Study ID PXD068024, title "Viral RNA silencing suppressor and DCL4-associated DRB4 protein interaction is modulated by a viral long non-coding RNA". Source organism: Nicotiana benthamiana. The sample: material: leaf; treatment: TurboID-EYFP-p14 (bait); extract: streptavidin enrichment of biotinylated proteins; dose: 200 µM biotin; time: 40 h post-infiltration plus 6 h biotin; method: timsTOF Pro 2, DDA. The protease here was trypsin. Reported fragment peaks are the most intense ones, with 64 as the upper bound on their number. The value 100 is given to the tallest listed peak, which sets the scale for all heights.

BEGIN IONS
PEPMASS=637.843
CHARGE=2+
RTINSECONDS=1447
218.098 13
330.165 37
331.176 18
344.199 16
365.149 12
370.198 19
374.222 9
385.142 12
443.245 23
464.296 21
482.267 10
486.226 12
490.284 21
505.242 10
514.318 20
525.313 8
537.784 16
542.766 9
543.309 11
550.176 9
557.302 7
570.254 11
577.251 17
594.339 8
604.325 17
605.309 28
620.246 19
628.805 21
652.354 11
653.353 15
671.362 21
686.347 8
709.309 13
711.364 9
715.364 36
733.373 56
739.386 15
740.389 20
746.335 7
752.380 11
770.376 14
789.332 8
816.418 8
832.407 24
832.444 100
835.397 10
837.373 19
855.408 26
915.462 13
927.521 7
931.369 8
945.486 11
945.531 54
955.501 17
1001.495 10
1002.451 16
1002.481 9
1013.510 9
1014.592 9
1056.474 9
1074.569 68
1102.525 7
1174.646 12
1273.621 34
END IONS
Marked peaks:
y4 490.284
y5 604.325
y6 733.373
y7 832.444
y8 945.531
y9 1074.569
y9^2 537.784
b3 330.165
b4 443.245
b6 671.362
y6-H2O 715.364
y8-H2O 927.521
b6-H2O 653.353
Candidate: TVELVENLETK
Match confidence: 0.99
Modified residues: none; Elemental formula: C55H95N13O21; Matched intensity: 41%; Cleavages seen: 6 of 10; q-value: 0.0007; Residues whose order the peaks leave open: T1-V2, L8-K11